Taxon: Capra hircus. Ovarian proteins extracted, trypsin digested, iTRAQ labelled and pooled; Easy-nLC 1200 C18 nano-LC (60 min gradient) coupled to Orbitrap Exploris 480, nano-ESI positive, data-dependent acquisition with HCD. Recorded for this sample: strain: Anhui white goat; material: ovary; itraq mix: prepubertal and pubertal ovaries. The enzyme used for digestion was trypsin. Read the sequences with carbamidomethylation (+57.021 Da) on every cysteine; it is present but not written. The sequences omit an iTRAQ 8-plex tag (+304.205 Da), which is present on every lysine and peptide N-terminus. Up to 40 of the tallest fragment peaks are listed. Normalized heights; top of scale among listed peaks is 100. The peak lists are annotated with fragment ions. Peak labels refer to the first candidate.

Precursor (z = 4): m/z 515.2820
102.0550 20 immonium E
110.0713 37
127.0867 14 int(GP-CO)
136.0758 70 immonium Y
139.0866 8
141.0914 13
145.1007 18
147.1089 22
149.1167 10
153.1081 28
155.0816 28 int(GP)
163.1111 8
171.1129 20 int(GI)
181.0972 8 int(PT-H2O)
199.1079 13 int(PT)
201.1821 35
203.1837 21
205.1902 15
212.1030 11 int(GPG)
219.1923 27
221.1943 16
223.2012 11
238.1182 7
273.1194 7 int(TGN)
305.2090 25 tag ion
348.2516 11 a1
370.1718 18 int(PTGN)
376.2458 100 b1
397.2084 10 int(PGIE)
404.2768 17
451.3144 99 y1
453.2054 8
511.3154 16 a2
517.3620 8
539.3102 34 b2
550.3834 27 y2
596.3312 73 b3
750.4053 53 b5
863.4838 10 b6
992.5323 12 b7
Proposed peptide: AYGPGIEPTGNM[Oxidation]VK
How sure: firm, 99%
Molecular formula: C77[13C]14H148N22[15N]2O27S
Calculated mass: 2057.1077 Da
Precursor mass error: -4.3 ppm
Share of listed intensity explained: 69%
Bond coverage: 8 of 13
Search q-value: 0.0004
Source protein: Filamin A (FLNA, A0A452E7C9)
Location: 286-299